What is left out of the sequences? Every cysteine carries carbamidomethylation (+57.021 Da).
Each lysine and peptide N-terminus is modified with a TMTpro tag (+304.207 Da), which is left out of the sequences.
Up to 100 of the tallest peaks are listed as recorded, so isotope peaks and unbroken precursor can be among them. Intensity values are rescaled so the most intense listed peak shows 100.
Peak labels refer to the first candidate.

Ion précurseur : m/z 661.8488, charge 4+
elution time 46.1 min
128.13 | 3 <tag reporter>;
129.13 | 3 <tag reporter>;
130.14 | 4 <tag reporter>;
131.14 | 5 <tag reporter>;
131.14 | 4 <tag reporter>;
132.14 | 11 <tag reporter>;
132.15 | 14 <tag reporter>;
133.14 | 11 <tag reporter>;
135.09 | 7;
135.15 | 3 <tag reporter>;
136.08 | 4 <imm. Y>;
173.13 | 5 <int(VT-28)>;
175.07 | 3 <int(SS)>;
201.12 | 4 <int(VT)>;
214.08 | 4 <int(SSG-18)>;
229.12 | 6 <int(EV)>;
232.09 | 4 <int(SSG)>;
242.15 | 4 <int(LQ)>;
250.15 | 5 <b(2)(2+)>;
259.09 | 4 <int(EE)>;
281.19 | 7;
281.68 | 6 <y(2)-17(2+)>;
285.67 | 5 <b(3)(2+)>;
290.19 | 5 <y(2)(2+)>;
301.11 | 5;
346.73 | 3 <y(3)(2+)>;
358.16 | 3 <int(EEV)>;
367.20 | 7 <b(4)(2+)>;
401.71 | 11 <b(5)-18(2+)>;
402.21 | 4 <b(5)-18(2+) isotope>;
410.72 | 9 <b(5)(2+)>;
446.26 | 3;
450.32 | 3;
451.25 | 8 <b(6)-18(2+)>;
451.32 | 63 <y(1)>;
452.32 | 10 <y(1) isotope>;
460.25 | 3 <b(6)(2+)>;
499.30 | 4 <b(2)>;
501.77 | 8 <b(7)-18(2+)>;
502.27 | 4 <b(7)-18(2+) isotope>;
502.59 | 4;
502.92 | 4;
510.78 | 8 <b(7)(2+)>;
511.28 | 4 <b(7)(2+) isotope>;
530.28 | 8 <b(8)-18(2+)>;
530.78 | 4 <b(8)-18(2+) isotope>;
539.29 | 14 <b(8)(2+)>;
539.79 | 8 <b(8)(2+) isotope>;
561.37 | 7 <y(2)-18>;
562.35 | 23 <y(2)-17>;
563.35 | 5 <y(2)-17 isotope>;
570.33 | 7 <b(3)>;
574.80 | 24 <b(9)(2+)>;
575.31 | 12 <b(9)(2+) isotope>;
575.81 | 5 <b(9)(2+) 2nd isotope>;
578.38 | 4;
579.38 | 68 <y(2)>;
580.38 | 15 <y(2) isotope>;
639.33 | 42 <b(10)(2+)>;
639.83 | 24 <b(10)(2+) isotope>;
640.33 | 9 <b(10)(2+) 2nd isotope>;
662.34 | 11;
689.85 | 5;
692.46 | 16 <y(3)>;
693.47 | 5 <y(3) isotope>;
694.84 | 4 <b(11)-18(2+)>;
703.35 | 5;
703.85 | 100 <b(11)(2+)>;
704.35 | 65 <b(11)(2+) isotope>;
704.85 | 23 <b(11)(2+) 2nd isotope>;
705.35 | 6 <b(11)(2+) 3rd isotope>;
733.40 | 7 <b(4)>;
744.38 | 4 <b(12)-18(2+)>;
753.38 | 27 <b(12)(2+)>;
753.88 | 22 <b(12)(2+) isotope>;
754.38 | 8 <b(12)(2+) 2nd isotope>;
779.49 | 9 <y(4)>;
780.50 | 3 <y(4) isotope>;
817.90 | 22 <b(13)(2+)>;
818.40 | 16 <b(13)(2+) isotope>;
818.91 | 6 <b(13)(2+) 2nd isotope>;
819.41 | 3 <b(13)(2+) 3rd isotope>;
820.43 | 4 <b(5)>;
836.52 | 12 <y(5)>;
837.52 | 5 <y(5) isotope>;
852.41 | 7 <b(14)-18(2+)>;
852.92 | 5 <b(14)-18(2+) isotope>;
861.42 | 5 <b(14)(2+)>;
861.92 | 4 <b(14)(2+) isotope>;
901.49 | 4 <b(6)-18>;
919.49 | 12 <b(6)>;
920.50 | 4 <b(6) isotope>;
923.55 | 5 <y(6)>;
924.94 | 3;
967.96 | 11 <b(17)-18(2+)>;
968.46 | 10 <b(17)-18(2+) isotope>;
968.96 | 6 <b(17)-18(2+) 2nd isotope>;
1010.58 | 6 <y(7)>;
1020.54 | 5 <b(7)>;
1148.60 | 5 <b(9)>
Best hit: GHAYSVTGAEEVESSGSLQK (firm, 99%)
Modifications: only the fixed ones
Chemical formula: C101[13C]14H184N26[15N]4O40
Mass error: +0.9 ppm
Matched intensity: 94%
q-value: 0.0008
Observed mass: 2643.366 Da
Order not fixed by the main ion series: G1-H2

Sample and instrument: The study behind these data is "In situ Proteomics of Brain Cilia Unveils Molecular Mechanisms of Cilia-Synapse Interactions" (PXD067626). The sample derives from Mus musculus. Sample details: extract: streptavidin-enriched biotinylated proteins. The digest was prepared with trypsin. Fragmentation | HCD.